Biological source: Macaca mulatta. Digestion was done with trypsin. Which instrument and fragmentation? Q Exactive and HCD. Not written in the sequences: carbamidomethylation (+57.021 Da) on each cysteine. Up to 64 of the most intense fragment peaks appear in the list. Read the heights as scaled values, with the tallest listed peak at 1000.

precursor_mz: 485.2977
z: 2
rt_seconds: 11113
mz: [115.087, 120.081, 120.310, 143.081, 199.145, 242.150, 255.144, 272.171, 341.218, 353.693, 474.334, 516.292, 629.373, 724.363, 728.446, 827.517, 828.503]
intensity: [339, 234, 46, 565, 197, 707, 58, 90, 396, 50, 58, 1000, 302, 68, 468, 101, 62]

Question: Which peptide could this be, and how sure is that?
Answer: (carb)-VVVLPFPR
Certainty: 90%
Alternative assignments: none

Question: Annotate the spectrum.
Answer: {"a1": 115.09, "imm(F)": 120.08, "b1": 143.08, "internal VV": 199.15, "b2": 242.15, "y2-NH3": 255.14, "y2": 272.17, "b3": 341.22, "y4": 516.29, "y5": 629.37, "y6": 728.45, "y7": 827.52}

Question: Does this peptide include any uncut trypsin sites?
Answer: No missed sites.

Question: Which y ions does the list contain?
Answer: y2, y4, y5, y6 and y7.

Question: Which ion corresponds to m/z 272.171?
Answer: That peak, m/z 272.171, is y2: the last 2 residues (PR), charge 1+.

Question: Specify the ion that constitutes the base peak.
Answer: m/z 516.292 is labelled y4, which refers to the last 4 residues (PFPR), charge 1+.